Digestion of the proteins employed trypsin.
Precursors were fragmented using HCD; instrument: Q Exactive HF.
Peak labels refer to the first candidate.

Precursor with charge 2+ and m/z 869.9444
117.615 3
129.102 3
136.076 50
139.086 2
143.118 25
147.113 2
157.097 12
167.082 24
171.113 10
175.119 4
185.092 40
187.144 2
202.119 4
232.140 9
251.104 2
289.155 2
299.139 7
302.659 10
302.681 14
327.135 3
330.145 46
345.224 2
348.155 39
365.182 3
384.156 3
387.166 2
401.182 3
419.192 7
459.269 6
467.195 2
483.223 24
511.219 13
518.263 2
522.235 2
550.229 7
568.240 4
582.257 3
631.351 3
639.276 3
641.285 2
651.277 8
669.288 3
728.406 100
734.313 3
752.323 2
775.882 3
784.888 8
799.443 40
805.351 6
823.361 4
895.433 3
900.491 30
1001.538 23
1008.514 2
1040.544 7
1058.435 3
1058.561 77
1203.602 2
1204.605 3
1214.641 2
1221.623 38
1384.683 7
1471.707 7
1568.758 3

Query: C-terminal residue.
Arginine (R)

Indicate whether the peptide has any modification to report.
The answer is no.

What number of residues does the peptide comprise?
Peptide length = 17 residues.

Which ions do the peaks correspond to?
y1+ 175.119, y2+ 232.140, y3+ 345.224, y4+ 459.269, y6+ 631.351, y7+ 728.406, y8+ 799.443, y9+ 900.491, y10+ 1001.538, y11+ 1058.561, y12+ 1221.623, y13+ 1384.683, y14+ 1471.707, y15+ 1568.758, y15++ 784.888, b2+ 171.113, b5+ 518.263, y11-H2O+ 1040.544, y12-H2O+ 1203.602, y12-NH3+ 1204.605, y15-H2O++ 775.882, a2+ 143.118, int(PS-CO) 157.097, int(PS-H2O) 167.082, int(PS) 185.092, int(SY) 251.104, int(YY-CO) 299.139, int(YY) 327.135, int(PSY-H2O) 330.145, int(PSY) 348.155, int(YYG) 384.156, int(PSYY) 511.219, int(PSYYG) 568.240, int(PSYYGT) 669.288, immonium Y 136.076

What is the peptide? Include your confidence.
AVPSYYGTTAPTANLGR, 99%

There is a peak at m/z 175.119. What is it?
m/z 175.119 represents y1+, namely the last residue (R), charge 1+.

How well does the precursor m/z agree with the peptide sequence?
The computed m/z is 869.9416; the error is therefore +3.2 ppm.